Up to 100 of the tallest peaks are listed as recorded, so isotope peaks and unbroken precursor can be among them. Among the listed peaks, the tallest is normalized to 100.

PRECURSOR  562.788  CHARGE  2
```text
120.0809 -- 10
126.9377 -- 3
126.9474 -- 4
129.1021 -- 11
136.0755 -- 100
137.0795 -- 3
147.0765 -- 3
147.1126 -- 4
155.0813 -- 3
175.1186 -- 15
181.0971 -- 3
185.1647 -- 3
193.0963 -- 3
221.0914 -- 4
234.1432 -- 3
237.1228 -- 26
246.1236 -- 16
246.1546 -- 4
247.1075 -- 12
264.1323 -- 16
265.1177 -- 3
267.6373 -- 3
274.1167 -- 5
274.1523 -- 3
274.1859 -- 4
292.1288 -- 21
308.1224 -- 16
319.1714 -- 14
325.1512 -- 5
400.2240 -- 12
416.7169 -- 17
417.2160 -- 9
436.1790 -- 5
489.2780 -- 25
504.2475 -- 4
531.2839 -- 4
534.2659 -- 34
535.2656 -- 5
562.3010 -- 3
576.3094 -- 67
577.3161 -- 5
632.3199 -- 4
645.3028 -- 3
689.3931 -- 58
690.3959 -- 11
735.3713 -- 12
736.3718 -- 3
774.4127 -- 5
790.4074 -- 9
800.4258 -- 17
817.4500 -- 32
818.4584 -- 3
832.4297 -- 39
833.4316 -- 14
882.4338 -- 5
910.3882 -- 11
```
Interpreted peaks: imm. Y at 136.0755; y_6 at 576.3094; y_7 at 689.3931; y_8 at 817.4500; y_5 at 489.2780; internal YQ at 292.1288; y_8-NH3 at 800.4258; b_3 at 308.1224; internal YQ-CO at 264.1323; y_1 at 175.1186; y_3 at 319.1714; y_8-H2O 2+ at 400.2240; y_7 isotope at 690.3959; y_6 isotope at 577.3161; b_4 at 436.1790; internal GY at 221.0914; y_8 isotope at 818.4584; imm. Y isotope at 137.0795; internal GY-CO at 193.0963
Sequence: SGYQLSGLGSR, probability 0.99
Chemical formula: C47H77N15O17
Calculated mass: 1123.5622 Da
Matched intensity: 58%
Bond coverage: 6 of 10
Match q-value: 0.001
Measured neutral mass: 1123.561 Da

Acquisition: For digestion, trypsin was used. Frag. method: HCD.